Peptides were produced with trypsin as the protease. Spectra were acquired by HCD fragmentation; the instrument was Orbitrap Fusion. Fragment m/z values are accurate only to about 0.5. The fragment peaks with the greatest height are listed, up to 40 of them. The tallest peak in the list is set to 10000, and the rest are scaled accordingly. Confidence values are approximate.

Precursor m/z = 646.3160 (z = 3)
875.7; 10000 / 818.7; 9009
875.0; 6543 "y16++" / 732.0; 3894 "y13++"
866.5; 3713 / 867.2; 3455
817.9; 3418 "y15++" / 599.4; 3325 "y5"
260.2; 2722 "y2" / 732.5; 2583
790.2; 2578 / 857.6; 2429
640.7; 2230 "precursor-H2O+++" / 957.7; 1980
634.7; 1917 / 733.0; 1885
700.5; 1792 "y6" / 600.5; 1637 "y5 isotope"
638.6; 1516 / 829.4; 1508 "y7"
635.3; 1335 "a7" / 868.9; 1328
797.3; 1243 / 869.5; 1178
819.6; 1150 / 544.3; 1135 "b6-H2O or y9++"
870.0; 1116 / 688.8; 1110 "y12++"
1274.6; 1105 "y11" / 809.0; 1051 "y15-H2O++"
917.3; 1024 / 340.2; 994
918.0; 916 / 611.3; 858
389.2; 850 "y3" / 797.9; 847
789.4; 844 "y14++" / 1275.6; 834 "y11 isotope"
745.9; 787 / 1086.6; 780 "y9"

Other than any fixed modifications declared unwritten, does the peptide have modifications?
No modifications to list.

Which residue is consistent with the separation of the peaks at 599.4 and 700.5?
Peak-to-peak difference 101.1; matches threonine (T), residue mass 101.0.

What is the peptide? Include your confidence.
STNGDSTSTEKETPIELK [very high, 99%]

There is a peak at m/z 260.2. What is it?
Peak at m/z 260.2, assigned y2: the last 2 residues (LK), charge 1+.